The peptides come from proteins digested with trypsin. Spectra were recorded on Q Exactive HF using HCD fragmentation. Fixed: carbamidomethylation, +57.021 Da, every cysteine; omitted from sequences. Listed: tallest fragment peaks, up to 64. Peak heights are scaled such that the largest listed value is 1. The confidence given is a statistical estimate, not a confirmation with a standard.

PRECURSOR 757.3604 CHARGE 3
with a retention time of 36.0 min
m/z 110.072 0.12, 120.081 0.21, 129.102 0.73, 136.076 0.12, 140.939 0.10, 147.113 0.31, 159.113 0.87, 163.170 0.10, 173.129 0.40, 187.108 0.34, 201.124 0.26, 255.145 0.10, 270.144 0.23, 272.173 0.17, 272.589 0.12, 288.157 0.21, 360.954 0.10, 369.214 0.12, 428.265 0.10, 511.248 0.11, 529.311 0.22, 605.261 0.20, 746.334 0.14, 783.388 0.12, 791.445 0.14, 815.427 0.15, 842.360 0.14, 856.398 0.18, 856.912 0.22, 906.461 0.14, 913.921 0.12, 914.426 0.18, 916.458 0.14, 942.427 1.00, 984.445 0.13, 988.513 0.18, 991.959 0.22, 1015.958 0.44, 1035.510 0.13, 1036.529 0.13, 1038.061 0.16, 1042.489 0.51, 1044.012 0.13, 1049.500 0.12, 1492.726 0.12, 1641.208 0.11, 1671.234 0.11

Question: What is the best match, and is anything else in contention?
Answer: SVTVGDFNDDGKEDYVTGVPR
Confidence: 0.99

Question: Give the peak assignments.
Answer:
942.427,y17++
159.113,a2
1042.489,y19++
173.129,internal-VT-CO
187.108,b2
201.124,internal-VT
270.144,b3-H2O
991.959,y18++
529.311,y5
288.157,b3
120.081,imm. F
856.398,y15++
914.426,y16++ M+1
272.173,y2
906.461,y8
791.445,y7
1035.510,y9
136.076,imm. Y
369.214,b4-H2O
913.921,y16++
428.265,y4
255.145,y2-NH3

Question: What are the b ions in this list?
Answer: b2 and b3.